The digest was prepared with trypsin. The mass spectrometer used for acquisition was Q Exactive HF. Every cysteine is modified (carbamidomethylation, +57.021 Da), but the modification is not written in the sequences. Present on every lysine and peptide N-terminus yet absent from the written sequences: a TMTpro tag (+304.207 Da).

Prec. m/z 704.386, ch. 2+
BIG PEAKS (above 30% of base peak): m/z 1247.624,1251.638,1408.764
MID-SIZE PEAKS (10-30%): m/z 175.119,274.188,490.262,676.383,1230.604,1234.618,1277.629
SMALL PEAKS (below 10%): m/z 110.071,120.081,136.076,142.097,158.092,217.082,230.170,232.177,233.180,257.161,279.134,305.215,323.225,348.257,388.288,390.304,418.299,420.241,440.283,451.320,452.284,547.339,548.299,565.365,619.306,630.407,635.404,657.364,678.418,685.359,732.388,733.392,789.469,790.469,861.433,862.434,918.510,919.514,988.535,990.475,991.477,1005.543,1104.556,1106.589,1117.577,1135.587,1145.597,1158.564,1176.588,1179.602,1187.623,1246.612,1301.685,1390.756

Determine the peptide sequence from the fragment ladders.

The neutral mass is 1406.757 Da for the 2+ precursor at m/z 704.386.

y ladder, read from the C-terminal end, beginning with water plus a proton (19.018):
y1 175.119: +156.101 = R
y2 274.188: +99.069 = V
y4 490.262: +216.074 = a gap, perhaps D + T, or E + S
y5 619.306: +129.044 = E
y6 732.388: +113.082 = L/I
y7 861.433: +129.045 = E
y8 990.475: +129.042 = E
Last y ion to MH+: 417.29 = L/I with the terminal +304.21

b series read N-terminus first; origin at a proton (1.007):
b1 418.299: +417.292 = L/I with the terminal +304.21
b2 547.339: +129.040 = E
b3 676.383: +129.044 = E
b4 789.469: +113.086 = L/I
b5 918.510: +129.041 = E
b6 1005.543: +87.033 = S
Last b ion to whole peptide (MH+, less water): 384.21 = a gap (residues unknown)

Across the two ladders, b 1005.543 to the complement of y 274.188: 129.04 = E

Assigned peptide IEELESEVR, theoretical mass 1406.758 Da. The ladders do not distinguish L from I.

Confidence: 0.99
Ions assigned: 274.19 [y2+], 175.12 [y1+], 490.26 [y4+], 676.38 [b3+], 305.22 [intact tag], 418.30 [b1+], 1005.54 [b6+], 547.34 [b2+], 732.39 [y6+], 789.47 [b4+], 918.51 [b5+], 390.30 [a1+], 257.16 [y2-NH3+], 861.43 [y7+], 158.09 [y1-NH3+], 990.48 [y8+], 619.31 [y5+]